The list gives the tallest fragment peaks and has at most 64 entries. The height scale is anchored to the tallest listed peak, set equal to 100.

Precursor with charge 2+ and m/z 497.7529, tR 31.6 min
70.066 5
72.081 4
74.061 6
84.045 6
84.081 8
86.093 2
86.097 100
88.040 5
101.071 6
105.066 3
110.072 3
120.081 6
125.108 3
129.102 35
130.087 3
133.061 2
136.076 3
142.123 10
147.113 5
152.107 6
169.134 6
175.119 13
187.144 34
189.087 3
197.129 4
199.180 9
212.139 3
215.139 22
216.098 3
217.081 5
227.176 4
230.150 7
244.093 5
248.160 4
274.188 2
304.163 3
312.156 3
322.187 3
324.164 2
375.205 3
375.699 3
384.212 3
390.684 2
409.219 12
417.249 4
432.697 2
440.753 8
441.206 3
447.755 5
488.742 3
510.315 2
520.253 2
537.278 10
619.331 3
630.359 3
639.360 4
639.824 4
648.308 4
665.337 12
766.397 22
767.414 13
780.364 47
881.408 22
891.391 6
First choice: LTDQQSFR
Certainty: firm, 99%
Close rivals: none found
Error: +3.3 ppm | Species: Pristionchus pacificus | Residues whose order the peaks leave open: none
Interpreted peaks: 74.061 immonium T; 84.045 immonium Q-NH3; 86.097 immonium L/I; 88.040 immonium D; 101.071 immonium Q; 120.081 immonium F; 175.119 y1; 187.144 a2; 189.087 int(TD-CO); 197.129 b2-H2O; 215.139 b2; 216.098 int(QS); 217.081 int(TD); 244.093 int(DQ); 312.156 b3-H2O; 322.187 y2; 324.164 y5-H2O(2+); 390.684 y6(2+); 409.219 y3; 432.697 y7-NH3(2+); 441.206 y7(2+); 488.742 precursor-H2O(2+); 520.253 y4-NH3; 537.278 y4; 648.308 y5-NH3; 665.337 y5; 780.364 y6; 881.408 y7

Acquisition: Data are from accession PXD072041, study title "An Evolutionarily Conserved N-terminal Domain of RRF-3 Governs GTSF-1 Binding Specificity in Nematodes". The study covers Caenorhabditis briggsae and Pristionchus pacificus. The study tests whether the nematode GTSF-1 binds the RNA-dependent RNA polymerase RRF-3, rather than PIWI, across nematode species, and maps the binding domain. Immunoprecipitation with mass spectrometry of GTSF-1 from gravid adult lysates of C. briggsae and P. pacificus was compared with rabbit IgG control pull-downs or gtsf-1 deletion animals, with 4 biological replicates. Gravid adult lysate immunoprecipitation; short SDS-PAGE run, in-gel trypsin digestion, StageTip desalting; nano-LC C18 94 min gradient on Q Exactive Plus, top 10 data-dependent acquisition, label-free quantification with MaxQuant. The protease used was trypsin. Note that the data were acquired on Q Exactive Plus with HCD fragmentation.